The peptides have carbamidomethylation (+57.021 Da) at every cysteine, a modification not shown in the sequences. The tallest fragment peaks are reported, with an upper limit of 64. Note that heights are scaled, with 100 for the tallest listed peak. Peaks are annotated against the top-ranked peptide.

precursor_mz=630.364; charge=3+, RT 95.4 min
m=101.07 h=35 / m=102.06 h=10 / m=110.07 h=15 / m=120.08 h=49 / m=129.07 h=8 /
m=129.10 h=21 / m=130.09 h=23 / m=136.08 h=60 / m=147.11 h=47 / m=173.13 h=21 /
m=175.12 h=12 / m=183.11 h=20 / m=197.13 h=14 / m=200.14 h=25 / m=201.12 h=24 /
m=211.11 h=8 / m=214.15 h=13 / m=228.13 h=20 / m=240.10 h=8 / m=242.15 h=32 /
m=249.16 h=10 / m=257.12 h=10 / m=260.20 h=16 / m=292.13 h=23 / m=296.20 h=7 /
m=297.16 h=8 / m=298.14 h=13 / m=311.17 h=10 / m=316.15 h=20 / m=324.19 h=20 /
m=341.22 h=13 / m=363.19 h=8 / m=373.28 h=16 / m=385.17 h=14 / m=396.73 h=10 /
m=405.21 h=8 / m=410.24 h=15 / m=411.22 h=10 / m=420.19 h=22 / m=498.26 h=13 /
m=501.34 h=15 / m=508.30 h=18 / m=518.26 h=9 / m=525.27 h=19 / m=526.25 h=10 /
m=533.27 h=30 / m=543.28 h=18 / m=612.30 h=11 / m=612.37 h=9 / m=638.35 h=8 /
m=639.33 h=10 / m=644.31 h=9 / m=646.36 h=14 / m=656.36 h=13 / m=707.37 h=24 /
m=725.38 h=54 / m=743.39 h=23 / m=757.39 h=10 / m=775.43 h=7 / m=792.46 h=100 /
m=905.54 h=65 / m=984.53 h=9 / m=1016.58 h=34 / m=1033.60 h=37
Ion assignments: 147.11 y1 +K; 260.20 y2 +I; 373.28 y3 +L; 501.34 y4 +Q; 792.46 y6 +YQ; 396.73 y6++; 905.54 y7 +I; 1033.60 y8 +Q; 228.13 b2 +QV; 341.22 b3 +L; 543.28 b5 +SD; 656.36 b6 +L; 743.39 b7 +S; 984.53 b9 +IQ; 129.10 y1-H2O; 130.09 y1-NH3; 612.37 y5-NH3; 775.43 y6-NH3; 1016.58 y8-NH3; 211.11 b2-NH3; 324.19 b3-NH3; 410.24 b4-H2O; 411.22 b4-NH3; 525.27 b5-H2O; 526.25 b5-NH3; 638.35 b6-H2O; 639.33 b6-NH3; 725.38 b7-H2O; 101.07 a1; 200.14 a2; 173.13 int. LS-CO; 183.11 int. LS-H2O; 201.12 int. LS; 214.15 int. IQ-CO; 242.15 int. IQ; 257.12 int. QQ; 292.13 int. YQ; 298.14 int. LSD-H2O; 316.15 int. LSD; 405.21 int. QIY; 420.19 int. YQQ; 533.27 int. QIYQ; 136.08 imm. Y
ID: QVLSDLSIQIYQQLIK [confident, 99%]
Modified residues: none | Chemical formula: C86H145N21O26 | Calculated mass: 1888.0670 Da | Organism: Homo sapiens | Neutral mass: 1888.070 Da | Residues whose order the peaks leave open: Q1-V2, S4-D5, Y11-Q12

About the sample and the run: The specimen is from Homo sapiens. Recorded for this sample: material: saliva; clinical group: healthy; fraction: 8. Enzyme used for proteolysis: trypsin. Peptide fragmentation: HCD.